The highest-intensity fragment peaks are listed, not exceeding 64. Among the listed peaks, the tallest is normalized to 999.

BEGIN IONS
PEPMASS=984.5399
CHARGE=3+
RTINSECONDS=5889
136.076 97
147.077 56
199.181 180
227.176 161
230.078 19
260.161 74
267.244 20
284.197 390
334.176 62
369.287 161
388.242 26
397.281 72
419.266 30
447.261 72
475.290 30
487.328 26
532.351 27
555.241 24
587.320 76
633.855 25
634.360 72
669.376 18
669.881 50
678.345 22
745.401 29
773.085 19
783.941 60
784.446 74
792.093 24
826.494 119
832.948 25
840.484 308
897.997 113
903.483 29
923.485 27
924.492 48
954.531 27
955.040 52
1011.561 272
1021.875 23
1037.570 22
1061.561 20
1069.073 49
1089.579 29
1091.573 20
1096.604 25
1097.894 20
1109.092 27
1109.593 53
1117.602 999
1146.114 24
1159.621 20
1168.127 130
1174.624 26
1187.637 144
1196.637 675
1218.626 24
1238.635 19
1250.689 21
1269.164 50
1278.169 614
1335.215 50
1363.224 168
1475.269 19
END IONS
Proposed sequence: LLGLYGTPDNIDIWIGAIAEPLVERGR
Certainty: very strong, 99%
Next best: none close
Chemical formula: C135H215N35O39
Calculated mass: 2950.5916 Da
Precursor mass error: +2.1 ppm
Protein: Lactoperoxidase (LPO, P22079)
Location: 597-623
Measured neutral mass: 2950.598 Da
Residues whose order the peaks leave open: W14-I15, G16-E20, P21-E24, R25-R27
Fragment annotation:
imm Y: 136.076
a2+: 199.181
b2+: 227.176
internal-DN: 230.078
b3+: 284.197
internal-GLY: 334.176
a4+: 369.287
y3+: 388.242
b4+: 397.281
internal-LGLY: 447.261
internal-PDNID: 555.241
y12++: 634.360
y14++: 783.941
y14++ isotope: 784.446
y7+: 826.494
y15++: 840.484
y16++: 897.997
y17++: 954.531
y17++ isotope: 955.040
y18++: 1011.561
y19++: 1069.073
y20-NH3++: 1109.092
y20-NH3++ isotope: 1109.593
y20++: 1117.602
y21-NH3++: 1159.621
y21++: 1168.127
y22-H2O++: 1187.637
y22++: 1196.637
y12-NH3+: 1250.689
y23-H2O++: 1269.164
y23++: 1278.169
y25++: 1363.224

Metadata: Source species: Homo sapiens. Recorded for this sample: material: saliva; clinical group: healthy. Proteins were digested with trypsin. Precursors were fragmented using HCD.